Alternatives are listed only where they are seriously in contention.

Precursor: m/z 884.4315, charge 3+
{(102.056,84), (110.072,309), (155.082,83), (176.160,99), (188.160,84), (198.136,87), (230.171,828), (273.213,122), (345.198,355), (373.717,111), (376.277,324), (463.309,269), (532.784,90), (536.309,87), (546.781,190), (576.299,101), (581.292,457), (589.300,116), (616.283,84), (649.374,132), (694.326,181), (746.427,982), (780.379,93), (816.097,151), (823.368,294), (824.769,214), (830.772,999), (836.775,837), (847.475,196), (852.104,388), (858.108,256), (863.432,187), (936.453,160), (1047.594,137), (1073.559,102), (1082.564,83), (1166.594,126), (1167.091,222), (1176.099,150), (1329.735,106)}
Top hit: [+229.1629]-DYGEELRS[+79.9663]PM[+15.9949]TSLTPGESK[+229.1629] (prob. 98%)
Mods: a TMT 6/10/11-plex tag on the N-terminus, phosphorylation on S8, oxidation on M10 and a TMT 6/10/11-plex tag on K19
Chemical formula: C104[13C]8H182N25[15N]2O42PS
Matched intensity: 48%
From protein: Synaptotagmin-11 (Syt11, Q9R0N3)
Protein positions: 126-144
Taxon: Mus musculus
Measured neutral mass: 2650.273 Da
Fragment annotation:
imm E	102.06
intact tag	230.17
b1	345.20
y5++	373.72
y1	376.28
y2	463.31
b7++	546.78
b8-H3PO4++	581.29
y4	649.37
b4	694.33
y5	746.43
b5	823.37
y6	847.48
b6	936.45
y8	1047.59

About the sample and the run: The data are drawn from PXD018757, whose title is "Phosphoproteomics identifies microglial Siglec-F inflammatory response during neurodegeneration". This one is from Mus musculus. Conditions of this sample: method: TMT labelled, phosphopeptide enrichment, LC-MS/MS. For digestion, trypsin was used. Fragmented by HCD.